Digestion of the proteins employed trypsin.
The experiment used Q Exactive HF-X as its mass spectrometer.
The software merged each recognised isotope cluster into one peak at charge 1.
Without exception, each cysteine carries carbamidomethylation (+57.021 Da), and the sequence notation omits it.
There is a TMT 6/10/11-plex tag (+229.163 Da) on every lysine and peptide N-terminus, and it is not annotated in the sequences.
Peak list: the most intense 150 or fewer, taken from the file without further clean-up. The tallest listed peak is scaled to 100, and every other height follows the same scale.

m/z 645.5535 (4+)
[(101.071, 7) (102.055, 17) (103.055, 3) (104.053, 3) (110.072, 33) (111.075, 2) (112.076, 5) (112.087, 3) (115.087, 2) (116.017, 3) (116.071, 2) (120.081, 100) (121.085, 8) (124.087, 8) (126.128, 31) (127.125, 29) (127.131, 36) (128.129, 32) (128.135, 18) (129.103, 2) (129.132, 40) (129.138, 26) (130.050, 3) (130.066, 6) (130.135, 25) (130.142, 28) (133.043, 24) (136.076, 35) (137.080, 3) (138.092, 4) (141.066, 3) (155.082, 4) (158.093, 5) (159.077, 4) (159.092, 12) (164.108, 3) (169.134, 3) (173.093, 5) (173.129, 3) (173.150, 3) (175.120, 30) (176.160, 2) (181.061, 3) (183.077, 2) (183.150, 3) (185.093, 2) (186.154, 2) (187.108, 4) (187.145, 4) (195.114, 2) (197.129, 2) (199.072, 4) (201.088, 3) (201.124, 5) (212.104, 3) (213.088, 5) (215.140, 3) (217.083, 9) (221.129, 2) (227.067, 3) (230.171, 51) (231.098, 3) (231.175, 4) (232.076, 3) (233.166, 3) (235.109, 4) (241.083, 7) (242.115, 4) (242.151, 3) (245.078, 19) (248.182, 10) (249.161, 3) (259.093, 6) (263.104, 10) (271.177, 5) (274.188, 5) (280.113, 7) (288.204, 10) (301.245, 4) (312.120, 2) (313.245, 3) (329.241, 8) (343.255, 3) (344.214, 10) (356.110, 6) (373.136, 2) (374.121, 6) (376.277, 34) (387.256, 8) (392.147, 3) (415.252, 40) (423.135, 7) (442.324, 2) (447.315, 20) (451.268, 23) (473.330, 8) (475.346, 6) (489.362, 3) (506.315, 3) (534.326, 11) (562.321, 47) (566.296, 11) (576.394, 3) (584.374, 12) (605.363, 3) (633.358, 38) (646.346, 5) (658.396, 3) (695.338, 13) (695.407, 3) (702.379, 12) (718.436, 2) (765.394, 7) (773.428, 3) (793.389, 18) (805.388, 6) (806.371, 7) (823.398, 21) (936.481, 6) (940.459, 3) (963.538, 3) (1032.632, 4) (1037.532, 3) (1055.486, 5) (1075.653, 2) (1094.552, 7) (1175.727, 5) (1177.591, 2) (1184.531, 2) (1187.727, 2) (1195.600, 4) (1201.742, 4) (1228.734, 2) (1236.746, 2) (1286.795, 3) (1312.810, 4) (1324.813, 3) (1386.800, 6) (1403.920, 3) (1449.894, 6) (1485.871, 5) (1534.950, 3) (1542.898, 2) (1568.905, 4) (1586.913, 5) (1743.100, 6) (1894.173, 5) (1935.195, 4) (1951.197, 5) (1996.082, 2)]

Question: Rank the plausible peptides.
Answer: NAFACFDEEATGTIQEDYLR (prob. 0.99)

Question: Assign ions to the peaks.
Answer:
mz,ion
101.071,Imm-Q
102.055,Imm-E
112.087,Imm-R-NH3
120.081,Imm-F
121.085,Imm-F 13C
126.128,tag reporter
127.125,tag reporter
127.131,tag reporter
128.129,tag reporter
128.135,tag reporter
129.132,tag reporter
129.138,tag reporter
130.135,tag reporter
130.142,tag reporter
133.043,Imm-C(cam)
136.076,Imm-Y
137.080,Imm-Y 13C
141.066,TG-H2O internal
155.082,AT-H2O internal
158.093,y1-NH3
159.077,TG internal
173.093,AT internal
175.120,y1
183.077,EA-H2O internal
187.145,TI-CO internal
197.129,TI-H2O internal
201.088,EA internal
215.140,TI internal
217.083,DE-CO internal
227.067,DE-H2O internal
230.171,intact tag
231.098,EE-CO internal
231.175,intact tag 13C
232.076,AC internal
235.109,FD-CO internal
241.083,EE-H2O internal
242.151,IQ internal
245.078,DE internal
259.093,EE internal
263.104,FD internal
271.177,y2-NH3
288.204,y2
344.214,b1
356.110,DEE-H2O internal
373.136,QED internal
374.121,DEE internal
387.256,a2
392.147,FDE internal
415.252,b2
423.135,CFD internal
451.268,y3
534.326,a3
562.321,b3
566.296,y4
605.363,a4
633.358,b4
695.338,y5
765.394,a5
793.389,b5
805.388,y6-H2O
806.371,y6-NH3
823.398,y6
936.481,y7
940.459,b6
1037.532,y8
1055.486,b7
1094.552,y9
1177.591,y10-H2O
1184.531,b8
1195.600,y10

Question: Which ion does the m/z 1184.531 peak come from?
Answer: The peak at m/z 1184.531 comes from b8, that is, the first 8 residues (NAFACFDE), charge 1+.

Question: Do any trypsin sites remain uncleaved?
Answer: There are none.

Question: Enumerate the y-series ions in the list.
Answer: y1, y2, y3, y4, y5, y6, y7, y8, y9 and y10.

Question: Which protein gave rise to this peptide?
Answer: Myosin regulatory light chain 12A (MYL12A, P19105), residues 104 to 123; number of other genes with the same peptide: 1.